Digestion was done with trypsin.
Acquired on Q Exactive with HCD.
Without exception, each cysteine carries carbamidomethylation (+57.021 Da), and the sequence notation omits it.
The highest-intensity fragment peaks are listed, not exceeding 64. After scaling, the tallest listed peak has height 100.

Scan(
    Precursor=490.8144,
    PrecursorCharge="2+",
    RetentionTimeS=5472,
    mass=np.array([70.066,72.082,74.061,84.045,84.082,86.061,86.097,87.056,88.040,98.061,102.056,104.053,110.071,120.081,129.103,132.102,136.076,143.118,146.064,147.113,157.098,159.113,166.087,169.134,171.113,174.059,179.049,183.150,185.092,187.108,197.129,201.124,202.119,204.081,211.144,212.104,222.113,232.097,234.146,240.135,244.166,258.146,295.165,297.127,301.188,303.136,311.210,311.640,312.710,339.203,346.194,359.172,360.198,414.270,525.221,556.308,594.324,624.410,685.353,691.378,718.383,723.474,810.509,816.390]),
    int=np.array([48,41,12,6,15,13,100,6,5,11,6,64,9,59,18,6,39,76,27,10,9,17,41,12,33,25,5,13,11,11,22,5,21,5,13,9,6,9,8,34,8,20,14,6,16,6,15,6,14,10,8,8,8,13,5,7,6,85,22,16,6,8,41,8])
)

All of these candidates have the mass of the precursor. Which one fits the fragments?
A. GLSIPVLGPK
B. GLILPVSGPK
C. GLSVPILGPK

C.

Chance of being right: 99%
Ion assignments:
* 86.097 = immonium L/I
* 624.410 = y6
* 143.118 = a2
* 70.066 = immonium P
* 72.082 = immonium V
* 810.509 = y8
* 240.135 = b3-H2O
* 171.113 = b2
* 197.129 = internal-VP
* 258.146 = b3
* 129.103 = y1-H2O
* 159.113 = internal-SV-CO
* 301.188 = y3
* 84.082 = immonium K-NH3
* 312.710 = y6++
* 211.144 = internal-PI
* 183.150 = internal-PI-CO
* 414.270 = y4
* 169.134 = internal-VP-CO
* 187.108 = internal-SV
* 339.203 = b4-H2O
* 147.113 = y1
* 244.166 = y2
* 723.474 = y7
* 201.124 = internal-LS